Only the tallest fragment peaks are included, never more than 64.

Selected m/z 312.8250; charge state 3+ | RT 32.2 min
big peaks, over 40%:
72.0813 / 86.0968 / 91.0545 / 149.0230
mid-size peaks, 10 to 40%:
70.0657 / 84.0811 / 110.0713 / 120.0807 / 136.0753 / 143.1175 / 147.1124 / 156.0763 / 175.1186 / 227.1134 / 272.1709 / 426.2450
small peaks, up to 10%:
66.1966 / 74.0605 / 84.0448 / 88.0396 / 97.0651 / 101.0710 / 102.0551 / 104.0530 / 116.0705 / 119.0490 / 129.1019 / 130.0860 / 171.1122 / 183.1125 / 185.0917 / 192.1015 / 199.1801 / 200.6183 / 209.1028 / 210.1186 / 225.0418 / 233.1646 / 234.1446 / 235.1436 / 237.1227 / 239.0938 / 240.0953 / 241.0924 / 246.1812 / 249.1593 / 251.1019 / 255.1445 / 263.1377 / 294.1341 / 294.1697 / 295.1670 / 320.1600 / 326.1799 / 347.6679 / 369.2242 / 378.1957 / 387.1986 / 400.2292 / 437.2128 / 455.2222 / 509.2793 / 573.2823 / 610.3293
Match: VYTM[+15.9949]GPPR (99%)
Calculated mass: 935.4535 Da
Bond coverage: 6 of 7
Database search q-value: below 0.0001
Precursor neutral mass: 935.453 Da
Stretches of unproven order: V1-Y2
Ion assignments:
- imm P, 70.0657
- imm V, 72.0813
- imm T, 74.0605
- imm M, 104.0530
- imm Y, 136.0753
- y1, 175.1186
- a2, 235.1436
- y2-NH3, 255.1445
- b2, 263.1377
- y2, 272.1709
- y3, 369.2242
- y4, 426.2450
- y5-CH4SO, 509.2793
- y5, 573.2823
- y6-CH4SO, 610.3293

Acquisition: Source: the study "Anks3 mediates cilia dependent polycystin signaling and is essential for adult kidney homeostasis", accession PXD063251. The biological material was derived from Mus musculus. The proteins underwent trypsin digestion. Instrument for these spectra: Q Exactive Plus.